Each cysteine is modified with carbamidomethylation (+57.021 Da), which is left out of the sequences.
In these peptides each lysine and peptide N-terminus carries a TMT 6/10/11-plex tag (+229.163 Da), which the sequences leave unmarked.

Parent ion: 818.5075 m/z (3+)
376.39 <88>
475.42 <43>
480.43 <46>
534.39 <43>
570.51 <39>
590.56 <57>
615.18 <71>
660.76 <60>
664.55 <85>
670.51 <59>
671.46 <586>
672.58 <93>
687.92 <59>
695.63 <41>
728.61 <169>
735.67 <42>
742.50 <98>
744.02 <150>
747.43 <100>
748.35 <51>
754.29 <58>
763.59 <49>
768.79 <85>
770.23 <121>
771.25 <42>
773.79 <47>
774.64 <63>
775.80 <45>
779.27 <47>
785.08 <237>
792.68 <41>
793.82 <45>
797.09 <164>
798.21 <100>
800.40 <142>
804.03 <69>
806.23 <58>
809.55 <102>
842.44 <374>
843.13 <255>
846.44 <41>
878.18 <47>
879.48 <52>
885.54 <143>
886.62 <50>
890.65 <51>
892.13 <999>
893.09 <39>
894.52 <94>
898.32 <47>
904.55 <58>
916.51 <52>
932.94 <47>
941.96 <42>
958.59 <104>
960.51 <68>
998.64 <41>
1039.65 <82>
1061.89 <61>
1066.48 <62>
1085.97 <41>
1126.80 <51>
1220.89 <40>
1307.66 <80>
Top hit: KSMVPVQVQLDVPVVK
Conf.: very high, 99%
Also possible: none close
Molecular formula: C104[13C]12H200N23[15N]3O28S
Monoisotopic mass: 2452.5060 Da
Matched intensity: 50%
Bonds covered: 9 of 15
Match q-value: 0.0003
Protein's organism: Homo sapiens
Order not shown by the fragments: K1-S2, M3-V4, P5-V8, P13-V14
Labelled peaks:
376.39  y1
475.42  y2
664.55  b8²⁺
671.46  y4
672.58  y4 iso1
728.61  b9²⁺
770.23  y5
771.25  y5 iso1
785.08  b10²⁺
842.44  b11²⁺
885.54  y6
890.65  y14²⁺
892.13  b12²⁺
904.55  b4
998.64  y7
1039.65  b15²⁺
1126.80  y8

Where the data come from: Source species: Homo sapiens. The protein sample was treated with trypsin for digestion. Instrument: Orbitrap Fusion Lumos (fragmentation by CID). Low-resolution MS/MS; allow 0.5 m/z on fragment masses.